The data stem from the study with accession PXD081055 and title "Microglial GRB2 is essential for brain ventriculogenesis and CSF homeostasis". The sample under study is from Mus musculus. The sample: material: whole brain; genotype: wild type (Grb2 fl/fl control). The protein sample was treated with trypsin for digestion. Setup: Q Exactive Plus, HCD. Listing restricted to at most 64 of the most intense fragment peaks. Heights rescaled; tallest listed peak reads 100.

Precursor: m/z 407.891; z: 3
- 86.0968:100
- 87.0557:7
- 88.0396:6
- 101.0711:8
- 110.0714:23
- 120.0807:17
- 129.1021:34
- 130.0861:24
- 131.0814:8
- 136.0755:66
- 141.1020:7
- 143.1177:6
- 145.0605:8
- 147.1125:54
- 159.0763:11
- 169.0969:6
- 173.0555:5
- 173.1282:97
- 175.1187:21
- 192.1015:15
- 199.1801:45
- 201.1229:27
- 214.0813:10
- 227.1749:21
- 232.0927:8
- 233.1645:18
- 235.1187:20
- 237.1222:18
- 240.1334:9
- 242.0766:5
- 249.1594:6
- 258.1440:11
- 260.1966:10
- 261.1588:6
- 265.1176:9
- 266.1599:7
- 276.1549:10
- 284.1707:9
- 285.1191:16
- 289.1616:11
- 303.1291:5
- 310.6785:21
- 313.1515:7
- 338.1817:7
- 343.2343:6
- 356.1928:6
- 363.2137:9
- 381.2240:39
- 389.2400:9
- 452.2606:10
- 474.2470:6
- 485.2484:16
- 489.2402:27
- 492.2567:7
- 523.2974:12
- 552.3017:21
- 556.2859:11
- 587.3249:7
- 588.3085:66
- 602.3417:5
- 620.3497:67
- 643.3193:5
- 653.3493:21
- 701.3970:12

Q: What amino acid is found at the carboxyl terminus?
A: Lysine, symbol K.

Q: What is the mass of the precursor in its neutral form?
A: Result 1220.651 Da; calc: (m/z − 1.00728) × 3.

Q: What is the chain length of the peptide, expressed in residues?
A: It contains 13 residues.

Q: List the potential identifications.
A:
1) SLASGSVPAAPHK [99%]

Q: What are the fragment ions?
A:
m/z 86.0968: imm L/I
m/z 173.1282: a2
m/z 620.3497: y6
m/z 147.1125: y1
m/z 381.2240: y3
m/z 129.1021: y1-H2O
m/z 201.1229: b2
m/z 130.0861: y1-NH3
m/z 110.0714: imm H
m/z 310.6785: y6++
m/z 235.1187: internal PH
m/z 523.2974: y5
m/z 159.0763: internal AS
m/z 452.2606: y4
m/z 214.0813: internal SGS-H2O
m/z 240.1334: internal PAA
m/z 284.1707: y2
m/z 363.2137: y3-H2O
m/z 232.0927: internal SGS
m/z 145.0605: internal SG
m/z 131.0814: internal AS-CO
m/z 266.1599: y2-H2O
m/z 141.1020: internal PA-CO
m/z 474.2470: internal PAAPH
m/z 169.0969: internal PA
m/z 303.1291: internal ASGS

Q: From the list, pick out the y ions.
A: y1, y2, y3, y4, y5 and y6.